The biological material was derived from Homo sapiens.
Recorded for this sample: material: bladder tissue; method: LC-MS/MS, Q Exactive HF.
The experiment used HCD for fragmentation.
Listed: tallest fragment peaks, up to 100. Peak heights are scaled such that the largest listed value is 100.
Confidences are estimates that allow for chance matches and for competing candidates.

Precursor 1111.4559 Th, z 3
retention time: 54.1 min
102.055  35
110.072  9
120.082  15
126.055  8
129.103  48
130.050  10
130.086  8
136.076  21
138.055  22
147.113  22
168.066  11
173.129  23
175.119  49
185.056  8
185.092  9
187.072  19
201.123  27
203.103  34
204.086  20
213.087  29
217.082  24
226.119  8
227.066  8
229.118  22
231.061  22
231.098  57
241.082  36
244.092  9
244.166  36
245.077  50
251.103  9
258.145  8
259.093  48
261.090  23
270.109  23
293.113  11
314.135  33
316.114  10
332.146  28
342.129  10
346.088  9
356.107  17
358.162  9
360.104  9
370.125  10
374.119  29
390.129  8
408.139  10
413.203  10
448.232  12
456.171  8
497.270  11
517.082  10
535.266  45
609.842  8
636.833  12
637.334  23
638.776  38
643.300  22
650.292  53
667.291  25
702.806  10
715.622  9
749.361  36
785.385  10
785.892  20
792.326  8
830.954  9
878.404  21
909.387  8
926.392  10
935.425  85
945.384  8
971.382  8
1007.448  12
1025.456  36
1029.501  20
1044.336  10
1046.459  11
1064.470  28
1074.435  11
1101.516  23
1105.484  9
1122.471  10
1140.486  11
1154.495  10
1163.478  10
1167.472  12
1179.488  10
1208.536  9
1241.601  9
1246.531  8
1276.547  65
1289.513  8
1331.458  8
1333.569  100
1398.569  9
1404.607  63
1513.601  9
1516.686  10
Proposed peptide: EYDENKFVDEEDGGDGQAGPDEGEVDSC(cam)LR picked at isotope +1 (prob. 90%)
Mods: carbamidomethylation on C28
Explained intensity: 63%
Bonds covered: 19 of 29
Protein: Actin-related protein 2/3 complex subunit 5 (ARPC5, O15511)
Order taken from the database: E1-Y2, E4-F7, G13-Q17, C28-L29
Fragment matches: 102.055 = a1, 120.082 = immonium F, 136.076 = immonium Y, 175.119 = y1, 185.092 = internal PD-CO, 187.072 = internal EG, 201.123 = internal EV-CO, 213.087 = internal PD, 217.082 = internal DE-CO, 226.119 = internal AGP, 227.066 = internal DE-H2O, 229.118 = internal EV, 231.098 = internal EE-CO, 241.082 = internal EE-H2O, 244.092 = internal EN, 245.077 = internal DE, 259.093 = internal EE, 270.109 = internal GPD, 293.113 = b2, 316.114 = internal EGE, 342.129 = internal PDE, 356.107 = internal DEE-H2O, 374.119 = internal DEE, 390.129 = b3-H2O, 408.139 = b3, 448.232 = y3, 535.266 = y4, 638.776 = y11++, 650.292 = y5, 667.291 = y12++, 702.806 = y13++, 749.361 = y6, 878.404 = y7, 926.392 = b7, 935.425 = y8, 1007.448 = b8-H2O, 1025.456 = b8, 1046.459 = y9-H2O, 1064.470 = y9, 1122.471 = b9-H2O, 1140.486 = b9, 1179.488 = y10, 1276.547 = y11, 1333.569 = y12, 1398.569 = b11, 1404.607 = y13, 1513.601 = b12